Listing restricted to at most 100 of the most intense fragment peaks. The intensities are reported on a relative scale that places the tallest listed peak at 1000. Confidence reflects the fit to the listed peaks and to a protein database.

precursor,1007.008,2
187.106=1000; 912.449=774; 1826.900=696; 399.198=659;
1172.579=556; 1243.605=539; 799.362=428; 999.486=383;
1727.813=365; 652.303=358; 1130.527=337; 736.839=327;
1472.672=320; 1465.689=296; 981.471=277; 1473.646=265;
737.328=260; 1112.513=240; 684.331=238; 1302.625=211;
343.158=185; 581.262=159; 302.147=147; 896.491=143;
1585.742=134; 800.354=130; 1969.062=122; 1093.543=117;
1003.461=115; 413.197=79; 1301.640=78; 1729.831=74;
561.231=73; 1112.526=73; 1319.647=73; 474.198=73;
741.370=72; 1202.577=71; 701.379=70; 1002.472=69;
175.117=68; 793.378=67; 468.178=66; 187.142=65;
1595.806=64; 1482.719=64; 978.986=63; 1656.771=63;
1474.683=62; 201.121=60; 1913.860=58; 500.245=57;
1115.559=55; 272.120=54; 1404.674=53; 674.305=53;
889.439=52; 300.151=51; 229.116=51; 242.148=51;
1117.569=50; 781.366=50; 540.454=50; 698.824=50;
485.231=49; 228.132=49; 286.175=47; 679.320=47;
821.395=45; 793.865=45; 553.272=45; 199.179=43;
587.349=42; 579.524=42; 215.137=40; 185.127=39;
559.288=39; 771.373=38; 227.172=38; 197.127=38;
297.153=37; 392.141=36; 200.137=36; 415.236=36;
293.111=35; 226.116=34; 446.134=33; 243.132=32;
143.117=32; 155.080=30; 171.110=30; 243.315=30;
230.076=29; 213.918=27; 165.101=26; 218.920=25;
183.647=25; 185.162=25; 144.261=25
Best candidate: HSQDLAFLSMLNDIAAVPA
Est. probability: 99%
Modified residues: none
Elemental formula: C89H141N23O28S
Theoretical neutral mass: 2012.0037 Da
Bonds covered: 14 of 18
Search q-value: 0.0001
Protein match: Fatty acid synthase (FASN, P49327)
Location: 444-462
Taxon: Homo sapiens
Measured neutral mass: 2012.001 Da
Peptide ends: one end was not made by the enzyme
Interpreted peaks:
internal AV-CO: 143.117
internal AV: 171.110
internal LA: 185.127
y2: 187.106
internal VP: 197.127
internal LN-CO: 200.137
internal LS: 201.121
internal LN: 228.132
internal DL: 229.116
internal ND: 230.076
internal AAV: 242.148
y3: 286.175
internal DLA: 300.151
internal LND: 343.158
b4: 468.178
internal MLND: 474.198
b9++: 500.245
b5: 581.262
b6: 652.303
b12++: 679.320
b13++: 736.839
a7: 771.373
b7-H2O: 781.366
b14++: 793.378
b7: 799.362
b8: 912.449
b9-H2O: 981.471
b9: 999.486
b10-H2O: 1112.513
b10: 1130.527
b11: 1243.605
b13: 1472.672
b14: 1585.742
b15: 1656.771
b16: 1727.813
b17: 1826.900

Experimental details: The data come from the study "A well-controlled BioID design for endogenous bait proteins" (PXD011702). Taxonomy: Homo sapiens. HCT116 cells, doxorubicin 1 µM and biotin 50 µM for 24 h, RIPA lysis, streptavidin bead enrichment of biotinylated proteins, on-bead trypsin digestion, label-free LC-MS/MS on Q Exactive (HCD). The sample: strain: HCT116; material: cells; treatment: doxorubicin and biotin; dose: doxorubicin 1 µM; biotin 50 µM; time: 24 h; medium: McCoy's 5A with dialyzed FBS; extract: streptavidin enrichment of biotinylated proteins. Enzyme used for proteolysis: trypsin. The instrument used was Q Exactive. Fragment peaks have been charge-reduced to 1+ wherever their charge could be determined.